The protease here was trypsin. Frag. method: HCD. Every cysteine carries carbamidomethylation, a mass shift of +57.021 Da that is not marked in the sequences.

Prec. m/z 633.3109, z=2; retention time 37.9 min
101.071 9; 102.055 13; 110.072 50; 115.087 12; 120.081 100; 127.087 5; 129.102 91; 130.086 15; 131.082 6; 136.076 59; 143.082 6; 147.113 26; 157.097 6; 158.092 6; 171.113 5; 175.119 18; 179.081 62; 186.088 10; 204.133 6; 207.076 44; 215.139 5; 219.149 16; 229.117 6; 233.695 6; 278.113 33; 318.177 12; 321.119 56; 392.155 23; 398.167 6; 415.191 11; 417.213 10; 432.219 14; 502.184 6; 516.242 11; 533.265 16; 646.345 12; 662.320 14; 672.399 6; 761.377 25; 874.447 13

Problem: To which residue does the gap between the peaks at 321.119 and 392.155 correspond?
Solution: The gap is 71.036, which matches alanine (A), residue mass 71.037.

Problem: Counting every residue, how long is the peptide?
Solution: 11 residues long.

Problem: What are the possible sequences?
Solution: [Carbamyl]-YNALDLTNNGK [0.99]

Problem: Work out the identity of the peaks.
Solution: 147.113 (y1 +K) | 204.133 (y2 +G) | 318.177 (y3 +N) | 432.219 (y4 +N) | 533.265 (y5 +T) | 646.345 (y6 +L) | 761.377 (y7 +D) | 207.076 (b1 +[Carbamyl]-Y) | 321.119 (b2 +N) | 392.155 (b3 +A) | 129.102 (y1-H2O) | 130.086 (y1-NH3) | 415.191 (y4-NH3) | 516.242 (y5-NH3) | 179.081 (a1) | 158.092 (internal NA-CO) | 186.088 (internal NA) | 215.139 (internal LT) | 229.117 (internal LD) | 136.076 (Y immonium)